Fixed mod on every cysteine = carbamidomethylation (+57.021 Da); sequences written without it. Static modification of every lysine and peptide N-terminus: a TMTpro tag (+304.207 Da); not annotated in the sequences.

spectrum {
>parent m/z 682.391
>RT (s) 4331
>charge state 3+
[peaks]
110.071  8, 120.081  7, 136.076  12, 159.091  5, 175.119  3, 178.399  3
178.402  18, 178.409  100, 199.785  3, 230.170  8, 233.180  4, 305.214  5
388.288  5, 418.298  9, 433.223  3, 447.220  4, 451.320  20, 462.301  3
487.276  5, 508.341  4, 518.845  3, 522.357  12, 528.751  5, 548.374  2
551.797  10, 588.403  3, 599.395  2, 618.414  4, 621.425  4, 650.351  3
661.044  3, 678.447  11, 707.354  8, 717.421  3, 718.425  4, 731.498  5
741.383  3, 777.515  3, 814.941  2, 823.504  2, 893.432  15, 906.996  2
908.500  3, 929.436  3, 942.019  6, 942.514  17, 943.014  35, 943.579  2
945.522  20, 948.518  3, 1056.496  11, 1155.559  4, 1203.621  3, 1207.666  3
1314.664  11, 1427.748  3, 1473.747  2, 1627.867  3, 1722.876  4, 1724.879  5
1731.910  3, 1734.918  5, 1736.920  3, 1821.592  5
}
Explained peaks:
y1 +K: 451.320
y3 +NL: 678.447
y6²⁺ +E(na)IC: 551.797
y8 +PD: 1314.664
y9 +L: 1427.748
y11 +TV: 1627.867
b1 +L: 418.298
b3 +TV: 618.414
b4 +L: 731.498
b6 +PD: 943.579
tag ion: 305.214
Sequence: LTVLPDEICNLK plus a sodium ion in place of a proton (+21.982 Da), site not determined, 90%
Precursor neutral mass: 2044.151 Da

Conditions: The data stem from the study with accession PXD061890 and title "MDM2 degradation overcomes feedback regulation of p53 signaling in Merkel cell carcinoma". organism=Homo sapiens. Proteins were subjected to digestion with trypsin. Spectra were acquired by HCD fragmentation; the instrument was Orbitrap Fusion Lumos.